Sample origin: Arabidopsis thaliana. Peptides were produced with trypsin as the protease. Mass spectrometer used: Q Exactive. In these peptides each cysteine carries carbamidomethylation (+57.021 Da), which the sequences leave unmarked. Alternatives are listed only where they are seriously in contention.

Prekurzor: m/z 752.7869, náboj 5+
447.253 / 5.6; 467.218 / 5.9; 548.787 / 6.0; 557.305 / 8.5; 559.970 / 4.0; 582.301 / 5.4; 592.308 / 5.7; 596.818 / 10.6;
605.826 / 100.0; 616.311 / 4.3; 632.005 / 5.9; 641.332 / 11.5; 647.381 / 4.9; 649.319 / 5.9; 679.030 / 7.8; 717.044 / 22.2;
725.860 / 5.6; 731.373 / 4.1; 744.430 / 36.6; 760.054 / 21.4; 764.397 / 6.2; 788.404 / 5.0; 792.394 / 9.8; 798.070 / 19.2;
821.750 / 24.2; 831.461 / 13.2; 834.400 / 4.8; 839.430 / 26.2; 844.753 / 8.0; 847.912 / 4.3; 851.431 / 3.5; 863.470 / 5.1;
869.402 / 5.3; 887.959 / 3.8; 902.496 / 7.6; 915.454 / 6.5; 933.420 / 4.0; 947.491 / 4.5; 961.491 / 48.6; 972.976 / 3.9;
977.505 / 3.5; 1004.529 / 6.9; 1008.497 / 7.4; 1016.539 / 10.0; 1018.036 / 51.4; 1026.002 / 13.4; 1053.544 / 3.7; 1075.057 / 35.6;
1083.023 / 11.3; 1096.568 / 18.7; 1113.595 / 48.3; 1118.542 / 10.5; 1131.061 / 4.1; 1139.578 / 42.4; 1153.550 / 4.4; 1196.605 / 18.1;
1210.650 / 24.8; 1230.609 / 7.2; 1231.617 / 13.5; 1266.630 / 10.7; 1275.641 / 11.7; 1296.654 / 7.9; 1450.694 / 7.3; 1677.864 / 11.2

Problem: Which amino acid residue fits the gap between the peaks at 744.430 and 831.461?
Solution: Measured gap 87.031 versus residue mass 87.032: a match to serine (S).

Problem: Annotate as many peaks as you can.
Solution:
mz,ion
447.253,y4
647.381,y6
744.430,y7
831.461,y8
902.496,y9
1016.539,y10
1113.595,y11
557.305,y11++
1210.650,y12
605.826,y12++
1096.568,b9
548.787,b9++
1677.864,b14
839.430,b14++
887.959,b15++
592.308,b15+++
961.491,b16++
641.332,b16+++
1018.036,b17++
679.030,b17+++
1075.057,b18++
717.044,b18+++
1139.578,b19++
760.054,b19+++
1196.605,b20++
798.070,b20+++
821.750,b21+++
1275.641,b22++
915.454,b24+++
596.818,y12-H2O++
1131.061,b19-NH3++
1266.630,b22-H2O++
582.301,int(PNRVD)

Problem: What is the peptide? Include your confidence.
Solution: VKGYPIWHDPNRVDPFLNENASPPNASPSIVNSK (prob. 99%)

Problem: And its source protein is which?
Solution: Glycerate dehydrogenase HPR, peroxisomal (HPR, Q9C9W5), residues 344 to 377 (other genes whose proteins hold it: 2).

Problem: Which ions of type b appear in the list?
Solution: b9, b14, b15, b16, b17, b18, b19, b20, b21, b22 and b24.

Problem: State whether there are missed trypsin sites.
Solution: 2 in total, after K2 and R12.

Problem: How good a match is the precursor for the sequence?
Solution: The theoretical m/z is 752.7834, which gives an error of +4.7 ppm.